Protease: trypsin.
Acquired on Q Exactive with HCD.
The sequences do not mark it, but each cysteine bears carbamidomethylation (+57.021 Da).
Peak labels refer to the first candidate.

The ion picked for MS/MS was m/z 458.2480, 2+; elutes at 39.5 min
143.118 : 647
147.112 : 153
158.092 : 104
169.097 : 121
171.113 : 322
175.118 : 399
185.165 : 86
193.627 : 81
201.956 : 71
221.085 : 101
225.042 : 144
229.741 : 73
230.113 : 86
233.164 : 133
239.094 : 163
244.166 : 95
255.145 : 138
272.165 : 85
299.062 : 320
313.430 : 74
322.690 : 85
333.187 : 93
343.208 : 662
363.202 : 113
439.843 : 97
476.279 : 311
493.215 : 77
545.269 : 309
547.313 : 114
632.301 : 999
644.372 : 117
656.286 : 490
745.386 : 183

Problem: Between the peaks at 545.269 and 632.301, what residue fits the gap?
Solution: Observed 87.032, residue mass 87.032, matched to serine (S).

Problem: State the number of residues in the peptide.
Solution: Residues: 9.

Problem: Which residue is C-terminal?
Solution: It is arginine (R).

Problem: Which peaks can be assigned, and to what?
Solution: {"175.118": "y1", "343.208": "y3", "545.269": "y5", "632.301": "y6", "745.386": "y7", "171.113": "b2", "158.092": "y1-NH3", "255.145": "y2-NH3", "143.118": "a2", "169.097": "int AP"}

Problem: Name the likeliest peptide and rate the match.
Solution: GLLSSDAPR
Estimated confidence: confident
Close rivals: none found

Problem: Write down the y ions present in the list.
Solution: y1, y3, y5, y6 and y7.

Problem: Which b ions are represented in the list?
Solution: b2.

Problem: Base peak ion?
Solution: The signal at m/z 632.301 corresponds to y6, namely the last 6 residues (SSDAPR), charge 1+.